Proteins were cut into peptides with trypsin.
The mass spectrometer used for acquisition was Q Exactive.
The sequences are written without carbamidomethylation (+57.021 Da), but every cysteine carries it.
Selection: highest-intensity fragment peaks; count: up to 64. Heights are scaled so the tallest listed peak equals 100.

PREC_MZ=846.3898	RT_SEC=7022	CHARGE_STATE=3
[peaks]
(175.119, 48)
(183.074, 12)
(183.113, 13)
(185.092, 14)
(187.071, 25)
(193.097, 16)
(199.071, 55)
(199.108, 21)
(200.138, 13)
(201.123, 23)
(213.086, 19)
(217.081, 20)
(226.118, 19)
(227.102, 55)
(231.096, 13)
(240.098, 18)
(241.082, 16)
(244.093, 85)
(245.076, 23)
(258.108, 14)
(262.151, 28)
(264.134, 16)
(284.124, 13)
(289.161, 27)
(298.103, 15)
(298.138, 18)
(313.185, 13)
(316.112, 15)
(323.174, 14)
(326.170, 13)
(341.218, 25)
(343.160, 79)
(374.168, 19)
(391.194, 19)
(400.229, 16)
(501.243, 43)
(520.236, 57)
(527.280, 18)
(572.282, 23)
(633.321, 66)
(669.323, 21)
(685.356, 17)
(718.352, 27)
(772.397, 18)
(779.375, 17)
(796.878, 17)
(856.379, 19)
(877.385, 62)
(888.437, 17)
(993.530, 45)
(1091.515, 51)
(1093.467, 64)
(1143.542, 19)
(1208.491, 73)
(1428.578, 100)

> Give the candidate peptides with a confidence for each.
NEVIAIESGPVGYDSEDELEESR
Certainty: near certain

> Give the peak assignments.
175.12 y(1)
199.07 ES-H2O internal
217.08 ES internal
244.09 b(2)
245.08 ED internal
262.15 y(2)
343.16 b(3)
374.17 y(3)-NH3
391.19 y(3)
520.24 y(4)
527.28 b(5)
633.32 y(5)
877.39 y(7)
1093.47 y(9)
1208.49 y(10)
1428.58 y(12)

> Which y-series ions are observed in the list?
y1, y2, y3, y4, y5, y7, y9, y10 and y12.

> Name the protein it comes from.
CRACD like (CRACDL, A0A1D5Q703, Macaca mulatta), residues 89 to 111 (other genes whose proteins hold it: 2).

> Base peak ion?
m/z 1428.578 is due to y(12), that is, the last 12 residues (GYDSEDELEESR), charge 1+.

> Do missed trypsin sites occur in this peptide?
No.